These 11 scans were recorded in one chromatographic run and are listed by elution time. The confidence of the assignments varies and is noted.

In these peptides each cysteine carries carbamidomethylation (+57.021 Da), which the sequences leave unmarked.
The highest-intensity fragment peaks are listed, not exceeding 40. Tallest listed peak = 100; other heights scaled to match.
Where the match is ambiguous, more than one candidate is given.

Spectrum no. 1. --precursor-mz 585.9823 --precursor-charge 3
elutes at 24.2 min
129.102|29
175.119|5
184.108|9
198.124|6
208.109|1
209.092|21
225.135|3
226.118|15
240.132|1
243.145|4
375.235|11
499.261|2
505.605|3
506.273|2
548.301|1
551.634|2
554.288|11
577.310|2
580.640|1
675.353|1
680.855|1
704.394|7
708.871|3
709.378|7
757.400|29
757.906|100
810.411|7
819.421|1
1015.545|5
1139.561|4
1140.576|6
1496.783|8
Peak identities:
y1	175.119
y3	375.235
y6	704.394
y7	819.421
y9	1015.545
y13++	708.871
y14++	757.400
b2	243.145
y14-NH3	1496.783
b2-H2O	225.135
b2-NH3	226.118
int PGSTR	499.261
Interpretation: NKPGSTRPVDITDSLR - 90%

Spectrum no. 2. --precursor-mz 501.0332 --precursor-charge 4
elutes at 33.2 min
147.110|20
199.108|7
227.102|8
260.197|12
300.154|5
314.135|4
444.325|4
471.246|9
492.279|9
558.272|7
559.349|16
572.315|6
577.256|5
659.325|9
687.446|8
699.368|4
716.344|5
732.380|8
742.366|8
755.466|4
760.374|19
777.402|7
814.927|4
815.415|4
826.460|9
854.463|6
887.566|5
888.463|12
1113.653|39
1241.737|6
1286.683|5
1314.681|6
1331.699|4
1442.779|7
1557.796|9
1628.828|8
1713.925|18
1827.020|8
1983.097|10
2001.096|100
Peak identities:
y2	260.197
y4	444.325
y5	559.349
y6	687.446
y8	887.566
y10	1113.653
y11	1241.737
b4	471.246
b5	558.272
b6	659.325
b7	760.374
b8	888.463
b12	1314.681
b13	1442.779
b14	1557.796
b15	1628.828
b15++	814.927
b7-H2O	742.366
a7	732.380
a12	1286.683
int PE-CO	199.108
int PE	227.102
int DAI	300.154
int PES	314.135
Interpretation: GRWASTTKPESLKDAILK - 99%

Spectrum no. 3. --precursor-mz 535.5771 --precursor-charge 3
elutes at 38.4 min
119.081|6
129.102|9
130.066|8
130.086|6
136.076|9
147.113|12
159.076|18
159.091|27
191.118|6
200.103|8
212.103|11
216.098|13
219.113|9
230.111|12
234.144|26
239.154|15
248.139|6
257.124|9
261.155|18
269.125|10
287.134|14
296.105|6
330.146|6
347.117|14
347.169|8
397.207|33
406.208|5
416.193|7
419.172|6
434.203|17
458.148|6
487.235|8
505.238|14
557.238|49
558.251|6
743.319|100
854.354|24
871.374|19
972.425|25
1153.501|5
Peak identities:
y1	147.113
y2	234.144
y3	397.207
y4	557.238
y5	743.319
y6	871.374
y7	972.425
b2	159.076
b3	287.134
b4	434.203
b5	505.238
y1-H2O	129.102
y1-NH3	130.086
y6-NH3	854.354
y9-H2O	1153.501
b3-H2O	269.125
b4-H2O	416.193
b5-H2O	487.235
a4	406.208
int FA-CO	191.118
int AQ	200.103
int QT-H2O	212.103
int SQ	216.098
int FA	219.113
int QT	230.111
int WC	347.117
int QFA	347.169
immonium Y	136.076
immonium W	159.091
Interpretation: ASQFAQTQWCYSK - 99%

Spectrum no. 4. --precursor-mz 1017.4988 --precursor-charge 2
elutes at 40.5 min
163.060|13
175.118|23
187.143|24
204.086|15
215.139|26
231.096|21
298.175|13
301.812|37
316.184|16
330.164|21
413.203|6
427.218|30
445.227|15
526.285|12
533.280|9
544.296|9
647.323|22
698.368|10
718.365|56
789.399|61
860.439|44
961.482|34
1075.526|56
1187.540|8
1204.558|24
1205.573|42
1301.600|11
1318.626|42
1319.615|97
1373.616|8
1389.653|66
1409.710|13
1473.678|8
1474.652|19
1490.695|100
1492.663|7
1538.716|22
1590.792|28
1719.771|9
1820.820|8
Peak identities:
y1	175.118
y4	533.280
y5	647.323
y6	718.365
y7	789.399
y8	860.439
y9	961.482
y10	1075.526
y11	1204.558
y12	1318.626
y13	1389.653
y14	1490.695
b2	215.139
b3	316.184
b4	445.227
b5	544.296
y11-NH3	1187.540
y12-NH3	1301.600
y14-NH3	1473.678
b3-H2O	298.175
b4-H2O	427.218
b5-H2O	526.285
b7-H2O	698.368
a2	187.143
int TE	231.096
int TEV	330.164
Interpretation: TLTEVTANENTAAANCVVR - 99%

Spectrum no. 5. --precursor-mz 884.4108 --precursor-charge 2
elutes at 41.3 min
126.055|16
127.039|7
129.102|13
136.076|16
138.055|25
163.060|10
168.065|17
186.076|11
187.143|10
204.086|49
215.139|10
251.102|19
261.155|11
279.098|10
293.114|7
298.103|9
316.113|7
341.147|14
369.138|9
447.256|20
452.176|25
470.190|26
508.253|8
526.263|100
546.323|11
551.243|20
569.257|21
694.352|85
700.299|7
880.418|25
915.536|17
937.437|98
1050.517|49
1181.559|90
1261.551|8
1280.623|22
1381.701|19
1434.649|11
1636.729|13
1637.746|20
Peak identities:
y2	261.155
y4	447.256
y5	546.323
y9	915.536
b2	279.098
y1-H2O	129.102
a2	251.102
immonium Y	136.076
Interpretation: DYENDSEGAIQVSVNK - 90%

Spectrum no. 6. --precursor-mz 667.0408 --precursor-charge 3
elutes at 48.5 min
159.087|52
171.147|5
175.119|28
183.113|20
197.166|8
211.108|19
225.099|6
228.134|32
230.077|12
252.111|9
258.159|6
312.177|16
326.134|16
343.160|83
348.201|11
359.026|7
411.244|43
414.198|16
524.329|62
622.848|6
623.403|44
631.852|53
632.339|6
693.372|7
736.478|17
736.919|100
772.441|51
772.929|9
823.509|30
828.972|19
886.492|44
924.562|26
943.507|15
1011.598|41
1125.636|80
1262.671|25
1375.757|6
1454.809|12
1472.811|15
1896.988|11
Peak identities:
y1	175.119
y2	312.177
y3	411.244
y4	524.329
y5	623.403
y6	736.478
y7	823.509
y8	924.562
y9	1011.598
y10	1125.636
y11++	631.852
y12	1375.757
y13	1472.811
y13++	736.919
y14++	772.441
y15++	828.972
y16++	886.492
y17++	943.507
b2	228.134
b3	343.160
y11-H2O++	622.848
y13-H2O	1454.809
b2-NH3	211.108
b3-NH3	326.134
int ND	230.077
int HN	252.111
int PLH	348.201
int NDLA	414.198
Interpretation: LNDLAPLHNSTSLVIVHR - 99%

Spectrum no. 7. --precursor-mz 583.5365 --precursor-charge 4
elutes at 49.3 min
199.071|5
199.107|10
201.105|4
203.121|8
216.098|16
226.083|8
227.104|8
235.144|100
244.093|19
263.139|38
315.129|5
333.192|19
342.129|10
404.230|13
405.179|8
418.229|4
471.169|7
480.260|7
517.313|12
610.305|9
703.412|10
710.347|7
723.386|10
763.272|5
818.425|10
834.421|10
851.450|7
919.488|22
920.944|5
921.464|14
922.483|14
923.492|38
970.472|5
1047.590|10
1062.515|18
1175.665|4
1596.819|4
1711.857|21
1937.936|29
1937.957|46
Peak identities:
y2	333.192
y3	404.230
y4	517.313
y6	703.412
y8	919.488
y9	1047.590
y10	1175.665
y13	1596.819
y14	1711.857
y15++	920.944
y16	1937.957
b2	263.139
a2	235.144
int PE-CO	199.107
int PE	227.104
int PED	342.129
int PEDE	471.169
Interpretation: YVMPEDEYEKKTDSVLAWK - 99%

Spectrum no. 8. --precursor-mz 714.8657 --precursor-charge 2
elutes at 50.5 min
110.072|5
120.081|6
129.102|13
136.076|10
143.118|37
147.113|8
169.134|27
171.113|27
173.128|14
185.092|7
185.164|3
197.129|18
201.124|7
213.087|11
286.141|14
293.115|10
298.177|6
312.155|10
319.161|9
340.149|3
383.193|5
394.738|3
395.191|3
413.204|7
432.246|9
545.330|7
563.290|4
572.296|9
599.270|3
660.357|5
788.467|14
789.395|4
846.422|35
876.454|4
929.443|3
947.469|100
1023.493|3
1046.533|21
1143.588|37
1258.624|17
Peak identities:
y1	147.113
y3	319.161
y4	432.246
y5	545.330
y6	660.357
y7	789.395
y8	846.422
y9	947.469
y10	1046.533
y11	1143.588
y11++	572.296
y12	1258.624
b2	171.113
b3	286.141
b4	383.193
y1-H2O	129.102
y11-H2O++	563.290
a2	143.118
int PV-CO	169.134
int VT-CO	173.128
int DP-CO	185.092
int PV	197.129
int VT	201.124
int DP	213.087
int PVT	298.177
int VDP	312.155
int DPVT	413.204
int PVTGED	599.270
Interpretation: AVDPVTGEDILGDK - 99%

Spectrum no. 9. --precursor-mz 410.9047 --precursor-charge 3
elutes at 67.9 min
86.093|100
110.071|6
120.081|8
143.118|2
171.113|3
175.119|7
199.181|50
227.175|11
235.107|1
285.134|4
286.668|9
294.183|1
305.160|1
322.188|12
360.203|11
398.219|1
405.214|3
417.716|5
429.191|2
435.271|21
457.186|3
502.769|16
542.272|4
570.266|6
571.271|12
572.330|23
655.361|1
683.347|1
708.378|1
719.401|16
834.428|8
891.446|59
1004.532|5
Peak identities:
y1	175.119
y2	322.188
y3	435.271
y4	572.330
y4++	286.668
y5	719.401
y5++	360.203
y6	834.428
y6++	417.716
y7	891.446
y8	1004.532
y8++	502.769
b2	227.175
y2-NH3	305.160
a2	199.181
int LG-CO	143.118
int LG	171.113
int FH	285.134
int FHI	398.219
int GDFH	457.186
immonium H	110.071
immonium F	120.081
Interpretation: IILGDFHIFR - 99%

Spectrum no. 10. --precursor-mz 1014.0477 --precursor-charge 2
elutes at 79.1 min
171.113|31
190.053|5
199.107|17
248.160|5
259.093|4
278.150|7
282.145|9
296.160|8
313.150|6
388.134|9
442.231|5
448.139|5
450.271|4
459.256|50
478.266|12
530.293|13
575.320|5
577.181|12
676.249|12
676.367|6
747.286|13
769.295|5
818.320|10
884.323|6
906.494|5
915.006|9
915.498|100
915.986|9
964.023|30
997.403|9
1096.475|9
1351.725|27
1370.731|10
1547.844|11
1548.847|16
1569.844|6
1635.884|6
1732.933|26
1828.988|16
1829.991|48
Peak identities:
y2	248.160
y4	459.256
y5	530.293
y12	1351.725
y14	1547.844
y17	1828.988
b2	199.107
b3	296.160
b7	676.367
y4-NH3	442.231
b3-H2O	278.150
a2	171.113
int PPS	282.145
int PNT	313.150
int PPSPV	478.266
int PPPSPV	575.320
y14 isotope	1548.847
Interpretation: TPPPSPVPLTYSFLAPNTK - 90%

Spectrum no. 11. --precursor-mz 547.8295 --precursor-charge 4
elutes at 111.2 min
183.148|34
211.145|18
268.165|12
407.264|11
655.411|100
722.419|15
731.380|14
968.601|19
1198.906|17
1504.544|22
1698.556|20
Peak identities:
y6	655.411
int PAV	268.165
Interpretation: TDIDAVVIALPILAQPAVIQK - 60%; another sequence or form - 40%

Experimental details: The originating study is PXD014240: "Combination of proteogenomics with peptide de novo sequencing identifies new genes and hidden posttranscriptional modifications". Species of origin: Sordaria macrospora. Sample details: strain: R19027 (wild type); genotype: wild type; genome: PRJNA391581; material: mycelium; time: 7 days; medium: BMM liquid medium; method: trypsin digestion, pH 8. Digestion was done with trypsin.